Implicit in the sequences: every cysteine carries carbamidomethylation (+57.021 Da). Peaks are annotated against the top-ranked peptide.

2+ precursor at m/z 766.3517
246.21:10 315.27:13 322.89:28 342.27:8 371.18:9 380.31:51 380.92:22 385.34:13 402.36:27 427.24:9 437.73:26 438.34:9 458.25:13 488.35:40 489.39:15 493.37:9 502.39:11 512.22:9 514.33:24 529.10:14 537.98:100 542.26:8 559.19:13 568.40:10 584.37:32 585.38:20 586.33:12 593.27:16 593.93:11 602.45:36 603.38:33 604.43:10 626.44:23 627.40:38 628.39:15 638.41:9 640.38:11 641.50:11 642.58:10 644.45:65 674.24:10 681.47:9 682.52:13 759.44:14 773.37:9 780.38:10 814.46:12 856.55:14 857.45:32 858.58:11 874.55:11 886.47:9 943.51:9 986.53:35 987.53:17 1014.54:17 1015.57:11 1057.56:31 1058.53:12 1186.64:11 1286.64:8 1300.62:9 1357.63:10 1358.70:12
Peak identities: 246.21: y2 +AR | 402.36: y3 +R | 644.45: y5 +LE | 759.44: y6 +D | 380.31: y6(2+) | 874.55: y7 +D | 437.73: y7(2+) | 502.39: y8(2+) +E | 537.98: y9(2+) +A | 602.45: y10(2+) +E | 458.25: b4 | 773.37: b7 +AED | 1286.64: b11 | 1357.63: b12 +A | 385.34: y3-NH3 | 514.33: y4-NH3 | 626.44: y5-H2O | 627.40: y5-NH3 | 856.55: y7-H2O | 857.45: y7-NH3 | 986.53: y8-NH3 | 1057.56: y9-NH3 | 1186.64: y10-NH3 | 1300.62: y11-NH3 | 512.22: b5-NH3 | 640.38: b6-H2O | 628.39: y5-NH3 iso1 | 858.58: y7-NH3 iso1 | 987.53: y8-NH3 iso1 | 1058.53: y9-NH3 iso1
ID: DVNEAEDDLERAR [0.99]
PTMs: none; Chemical formula: C60H98N20O27; Theoretical neutral mass: 1530.6910 Da; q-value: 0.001; Species: Bdellovibrio bacteriovorus; Observed mass: 1530.689 Da

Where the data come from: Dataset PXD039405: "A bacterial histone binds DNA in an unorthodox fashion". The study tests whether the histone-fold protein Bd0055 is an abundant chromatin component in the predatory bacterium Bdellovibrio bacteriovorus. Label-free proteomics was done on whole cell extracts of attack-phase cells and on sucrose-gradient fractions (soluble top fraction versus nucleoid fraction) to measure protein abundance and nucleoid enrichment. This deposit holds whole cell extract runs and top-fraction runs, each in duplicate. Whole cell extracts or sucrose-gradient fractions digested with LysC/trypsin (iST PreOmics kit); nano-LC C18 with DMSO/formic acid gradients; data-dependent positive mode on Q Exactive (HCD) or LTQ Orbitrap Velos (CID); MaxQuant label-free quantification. Sample details: organism: Bdellovibrio bacteriovorus; material: cells; extract: sucrose gradient top fraction (soluble cytosolic proteins); method: LTQ Orbitrap Velos, CID, 120 min stepped gradient. Proteins were cut into peptides with trypsin. The fragmentation method was CID. Fragment m/z values are accurate only to about 0.5.